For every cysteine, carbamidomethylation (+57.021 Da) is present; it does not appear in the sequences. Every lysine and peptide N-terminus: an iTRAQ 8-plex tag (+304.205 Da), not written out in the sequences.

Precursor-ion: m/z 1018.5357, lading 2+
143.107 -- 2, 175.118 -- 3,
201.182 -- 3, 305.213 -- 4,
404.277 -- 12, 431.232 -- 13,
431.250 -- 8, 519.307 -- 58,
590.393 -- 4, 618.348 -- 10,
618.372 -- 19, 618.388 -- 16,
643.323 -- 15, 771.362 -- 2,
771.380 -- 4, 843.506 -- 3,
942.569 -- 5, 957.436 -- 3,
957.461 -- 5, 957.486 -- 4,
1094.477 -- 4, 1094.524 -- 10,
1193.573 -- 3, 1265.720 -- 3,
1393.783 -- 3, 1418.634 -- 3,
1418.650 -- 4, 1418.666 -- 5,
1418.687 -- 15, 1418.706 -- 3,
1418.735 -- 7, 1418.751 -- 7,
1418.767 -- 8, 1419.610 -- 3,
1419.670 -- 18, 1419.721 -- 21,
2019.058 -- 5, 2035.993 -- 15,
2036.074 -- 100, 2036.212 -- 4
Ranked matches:
* VDVPQVHWQPDAQGR - 0.99
Modifications: only the fixed ones | Chemical formula: C83[13C]7H138N27[15N]O26 | Calculated mass: 2035.0542 Da | Precursor error: +1.3 ppm | Protein: Gasdermin D (GSDMD, A0ABI7VV25) | Location: 455-469 | Organism: Felis catus | Residues the ladder does not order: P4-Q5, P10-D11, A12-G14
Assignments:
175.118: y1
305.213: tag ion
404.277: b1
431.232: y4
519.307: b2
590.393: a3
618.372: b3
643.323: y6
771.380: y7
942.569: b6
957.461: y8
1094.524: y9
1193.573: y10
1418.687: y12

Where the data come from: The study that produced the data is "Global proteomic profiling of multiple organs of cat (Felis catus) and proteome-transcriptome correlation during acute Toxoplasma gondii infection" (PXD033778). The sample was obtained from Felis catus. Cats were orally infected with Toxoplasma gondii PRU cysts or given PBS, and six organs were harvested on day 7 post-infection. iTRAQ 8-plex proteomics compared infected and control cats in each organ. Sample conditions: time: 7 days post-infection. Proteolytic enzyme: trypsin. Tandem mass spectra were obtained on TripleTOF 5600.